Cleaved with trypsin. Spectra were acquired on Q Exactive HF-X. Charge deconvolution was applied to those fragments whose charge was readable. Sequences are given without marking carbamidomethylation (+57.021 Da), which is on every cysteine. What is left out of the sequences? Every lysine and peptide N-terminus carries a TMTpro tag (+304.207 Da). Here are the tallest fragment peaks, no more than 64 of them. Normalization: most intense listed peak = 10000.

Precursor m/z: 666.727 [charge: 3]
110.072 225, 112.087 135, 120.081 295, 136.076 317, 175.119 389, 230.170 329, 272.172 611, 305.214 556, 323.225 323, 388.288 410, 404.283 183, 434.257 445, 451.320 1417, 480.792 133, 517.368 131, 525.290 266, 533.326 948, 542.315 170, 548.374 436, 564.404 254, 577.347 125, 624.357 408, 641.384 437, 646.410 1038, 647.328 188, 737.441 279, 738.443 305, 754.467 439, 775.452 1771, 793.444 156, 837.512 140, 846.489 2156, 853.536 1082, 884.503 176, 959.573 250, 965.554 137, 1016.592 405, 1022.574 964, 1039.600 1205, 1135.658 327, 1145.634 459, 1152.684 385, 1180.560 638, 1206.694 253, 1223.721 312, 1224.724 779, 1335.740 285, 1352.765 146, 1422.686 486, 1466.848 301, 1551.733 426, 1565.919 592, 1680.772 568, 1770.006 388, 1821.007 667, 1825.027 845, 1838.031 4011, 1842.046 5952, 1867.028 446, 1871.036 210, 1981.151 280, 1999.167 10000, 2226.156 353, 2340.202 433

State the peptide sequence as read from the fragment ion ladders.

Converting the precursor at m/z 666.727 (3+) to neutral mass gives 1997.159 Da.

y series, read from the C-terminus, starting from water plus a proton (19.018):
y1 175.119: +156.101 = R
y2 272.172: +97.053 = P
y4 542.315: +270.143 = a gap (could be N + R, in either order)
y5 641.384: +99.069 = V
y6 754.467: +113.083 = L/I
y7 853.536: +99.069 = V
y 1039.600: +186.064 = a gap (could be W, or A + D, or E + G, in either order)
y 1152.684: +113.084 = L/I
y 1223.721: +71.037 = A
y 1352.765: +129.044 = E
Between the last y ion and the whole peptide (MH+): 645.40 = a gap of unknown composition

From the N-terminus, the b series, with one proton (1.007) as its origin:
b1 434.257: +433.250 = E with the terminal +304.21
b2 533.326: +99.069 = V
b3 646.410: +113.084 = L/I
b4 775.452: +129.042 = E
b5 846.489: +71.037 = A
b6 959.573: +113.084 = L/I
b7 1016.592: +57.019 = G
b8 1145.634: +129.042 = E

From these steps alone: EVLEALGEVLV[270.143]PR. Mass does not tell L from I, so L stands for either.

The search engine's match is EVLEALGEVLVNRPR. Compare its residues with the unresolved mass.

NR accounts for the 270.143 gap (calc. 270.144).
Total: 1997.159 Da calculated, 1997.159 Da from the precursor.

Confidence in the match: secure
Fragment ions: {"846.49": "b(5)", "775.45": "b(4)", "1039.60": "y(9)", "853.54": "y(7)", "646.41": "b(3)", "1022.57": "y(9)-NH3", "533.33": "b(2)", "272.17": "y(2)", "305.21": "tag ion", "1145.63": "b(8)", "434.26": "b(1)", "754.47": "y(6)", "641.38": "y(5)", "624.36": "y(5)-NH3", "1016.59": "b(7)", "175.12": "y(1)", "1152.68": "y(10)", "1135.66": "y(10)-NH3", "1223.72": "y(11)", "1335.74": "y(12)-NH3", "737.44": "y(6)-NH3", "525.29": "y(4)-NH3", "1206.69": "y(11)-NH3", "959.57": "b(6)", "542.32": "y(4)", "1352.77": "y(12)", "965.55": "y(8)-NH3", "112.09": "immonium R-NH3"}